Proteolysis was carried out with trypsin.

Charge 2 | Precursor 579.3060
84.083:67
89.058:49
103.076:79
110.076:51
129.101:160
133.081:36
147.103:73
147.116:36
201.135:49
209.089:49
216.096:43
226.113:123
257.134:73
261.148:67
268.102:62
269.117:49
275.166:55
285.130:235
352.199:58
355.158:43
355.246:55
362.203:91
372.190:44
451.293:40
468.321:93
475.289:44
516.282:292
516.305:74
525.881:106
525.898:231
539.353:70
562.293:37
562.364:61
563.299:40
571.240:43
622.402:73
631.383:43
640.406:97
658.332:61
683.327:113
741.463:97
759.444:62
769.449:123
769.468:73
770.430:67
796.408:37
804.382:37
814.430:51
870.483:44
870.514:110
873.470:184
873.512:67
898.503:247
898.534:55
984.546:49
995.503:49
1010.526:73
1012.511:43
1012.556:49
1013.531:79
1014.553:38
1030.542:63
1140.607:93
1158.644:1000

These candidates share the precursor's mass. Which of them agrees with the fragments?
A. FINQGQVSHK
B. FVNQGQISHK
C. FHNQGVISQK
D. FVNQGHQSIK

C, peptide FHNQGVISQK.

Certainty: firm
Peak annotations:
y1-H2O+: 129.101
y2+: 275.166
b2+: 285.130
y3+: 362.203
y4+: 475.289
y6+: 631.383
b6+: 683.327
y7+: 759.444
b7+: 796.408
y8+: 873.470
y9+: 1010.526